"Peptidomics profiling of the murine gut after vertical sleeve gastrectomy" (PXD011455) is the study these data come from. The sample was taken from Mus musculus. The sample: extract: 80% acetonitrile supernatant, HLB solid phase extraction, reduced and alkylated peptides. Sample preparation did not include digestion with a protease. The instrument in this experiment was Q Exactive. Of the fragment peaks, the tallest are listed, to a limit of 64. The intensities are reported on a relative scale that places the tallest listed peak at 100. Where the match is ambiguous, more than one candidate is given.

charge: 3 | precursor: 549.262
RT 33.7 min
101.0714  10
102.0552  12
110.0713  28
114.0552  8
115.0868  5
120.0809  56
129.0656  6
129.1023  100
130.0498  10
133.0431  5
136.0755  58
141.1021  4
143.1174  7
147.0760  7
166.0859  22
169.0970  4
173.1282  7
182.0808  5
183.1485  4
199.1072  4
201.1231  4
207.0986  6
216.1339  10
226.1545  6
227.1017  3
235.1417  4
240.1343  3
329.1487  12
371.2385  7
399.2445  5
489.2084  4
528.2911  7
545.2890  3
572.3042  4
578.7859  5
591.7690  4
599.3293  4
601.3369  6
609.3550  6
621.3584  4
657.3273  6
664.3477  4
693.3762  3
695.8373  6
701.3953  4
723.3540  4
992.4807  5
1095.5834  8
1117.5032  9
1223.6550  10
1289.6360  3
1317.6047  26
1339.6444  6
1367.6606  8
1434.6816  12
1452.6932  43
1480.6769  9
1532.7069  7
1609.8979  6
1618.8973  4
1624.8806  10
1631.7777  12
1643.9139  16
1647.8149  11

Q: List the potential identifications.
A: [Acetyl]-ASKC[Carbamidomethyl]PKC[Carbamidomethyl]DKTVYF
Confidence: near certain

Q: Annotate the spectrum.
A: 136.0755: Y immonium; 120.0809: F immonium; 1452.6932: a(12); 1317.6047: b(11); 166.0859: y(1); 329.1487: y(2); 1480.6769: b(12); 1117.5032: b(9); 114.0552: b(1); 1532.7069: y(12); 133.0431: C(cam) immonium; 489.2084: b(4); 723.3540: y(11)(2+)

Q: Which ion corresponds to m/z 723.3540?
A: The signal at m/z 723.3540 corresponds to y(11)(2+), namely the last 11 residues (KCPKCDKTVYF), charge 2+.